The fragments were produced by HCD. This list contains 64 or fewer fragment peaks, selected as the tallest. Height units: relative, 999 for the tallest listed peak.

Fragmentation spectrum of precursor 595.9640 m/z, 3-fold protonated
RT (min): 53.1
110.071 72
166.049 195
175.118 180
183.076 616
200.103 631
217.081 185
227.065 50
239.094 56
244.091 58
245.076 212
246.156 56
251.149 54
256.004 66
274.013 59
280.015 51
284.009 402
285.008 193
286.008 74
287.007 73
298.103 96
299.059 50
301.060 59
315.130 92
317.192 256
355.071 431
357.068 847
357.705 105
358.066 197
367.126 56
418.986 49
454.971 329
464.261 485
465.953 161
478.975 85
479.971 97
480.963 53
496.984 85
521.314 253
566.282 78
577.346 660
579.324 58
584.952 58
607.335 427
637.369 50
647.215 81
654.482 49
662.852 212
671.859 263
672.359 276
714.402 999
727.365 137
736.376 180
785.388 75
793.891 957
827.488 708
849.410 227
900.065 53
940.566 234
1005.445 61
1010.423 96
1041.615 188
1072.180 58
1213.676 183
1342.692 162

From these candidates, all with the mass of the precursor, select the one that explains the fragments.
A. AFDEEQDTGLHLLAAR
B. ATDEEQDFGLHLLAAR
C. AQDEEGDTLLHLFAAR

AQDEEGDTLLHLFAAR, candidate C.

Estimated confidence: 0.99
Peaks accounted for:
y1: 175.118
y2: 246.156
y3: 317.192
y4: 464.261
y5: 577.346
y6: 714.402
y6^2: 357.705
y7: 827.488
y8: 940.566
y9: 1041.615
y9^2: 521.314
y11: 1213.676
y11^2: 607.335
y12: 1342.692
y12^2: 671.859
y13^2: 736.376
y14^2: 793.891
b2: 200.103
b3: 315.130
y12-H2O^2: 662.852
y13-H2O^2: 727.365
y14-NH3^2: 785.388
y15-NH3^2: 849.410
b2-NH3: 183.076
b3-NH3: 298.103
int. DT: 217.081
int. DE-H2O: 227.065
int. QD: 244.091
int. DE: 245.076
int. LH: 251.149
Imm-H: 110.071
y12^2 13C: 672.359